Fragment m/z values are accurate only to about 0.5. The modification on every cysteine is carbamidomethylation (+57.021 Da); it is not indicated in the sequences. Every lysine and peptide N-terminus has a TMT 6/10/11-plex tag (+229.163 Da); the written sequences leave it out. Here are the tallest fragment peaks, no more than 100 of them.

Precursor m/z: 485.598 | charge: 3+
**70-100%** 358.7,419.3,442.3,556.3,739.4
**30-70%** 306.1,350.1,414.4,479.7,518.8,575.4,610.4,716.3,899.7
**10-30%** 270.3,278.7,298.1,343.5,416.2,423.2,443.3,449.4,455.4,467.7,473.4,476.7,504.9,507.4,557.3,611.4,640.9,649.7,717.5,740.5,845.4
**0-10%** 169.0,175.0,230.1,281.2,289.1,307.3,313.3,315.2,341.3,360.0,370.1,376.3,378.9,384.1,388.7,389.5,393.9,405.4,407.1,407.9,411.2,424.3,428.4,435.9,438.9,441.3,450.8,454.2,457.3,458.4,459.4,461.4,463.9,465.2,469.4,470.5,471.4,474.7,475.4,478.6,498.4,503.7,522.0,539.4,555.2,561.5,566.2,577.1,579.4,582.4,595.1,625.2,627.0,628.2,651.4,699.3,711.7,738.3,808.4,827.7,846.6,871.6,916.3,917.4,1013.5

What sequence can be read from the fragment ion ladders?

With a charge of 3+, the precursor at m/z 485.598 amounts to 1453.772 Da as a neutral molecule.

y series, reading in from the C-terminus, initial value water plus a proton (19.018):
y2 306.1: +287.1 = a gap that may be M + R, or T + W (this step gives no order)
y3 419.3: +113.2 = L/I
y4 556.3: +137.0 = H
y5 716.3: +160.0 = C(+57.02)
y6 845.4: +129.1 = E
y7 916.3: +70.9 = A
y8 1013.5: +97.2 = P
Difference between MH+ and the last y ion: 441.3 = a gap that may be D + P, or L/I + V, after taking off the terminal +229.16 (this step gives no order)

b-ion series, N-terminus onward, starting at 1.007 (a proton):
b2 442.3: +441.3 = a gap that may be D + P, or L/I + V, after taking off the terminal +229.16 (this step gives no order)
b3 539.4: +97.1 = P
b4 610.4: +71.0 = A
b5 739.4: +129.0 = E

Together the steps give [441.3]PAECHL[287.1], with each open stretch written as its mass. L = Leu or Ile.

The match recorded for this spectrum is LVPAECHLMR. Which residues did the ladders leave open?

[TMT6plex]-LV accounts for the 441.3 gap (calc. 441.315).
MR accounts for the 287.1 gap (calc. 287.142).
The whole peptide comes to 1453.774 Da, against 1453.772 measured.

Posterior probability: 0.99
Annotated peaks: 270.3 b3++; 278.7 y4++; 289.1 y2-NH3; 306.1 y2; 358.7 y5++; 414.4 a2; 419.3 y3; 423.2 y6++; 441.3 b6-H2O++; 442.3 b2; 443.3 b2 M+1; 479.7 p-H2O+++; 507.4 y8++; 518.8 b7++; 539.4 b3; 556.3 y4; 557.3 y4 M+1; 575.4 b8++; 610.4 b4; 611.4 b4 M+1; 640.9 b9++; 716.3 y5; 717.5 y5 M+1; 739.4 b5; 740.5 b5 M+1; 845.4 y6; 846.6 y6 M+1; 916.3 y7; 917.4 y7 M+1; 1013.5 y8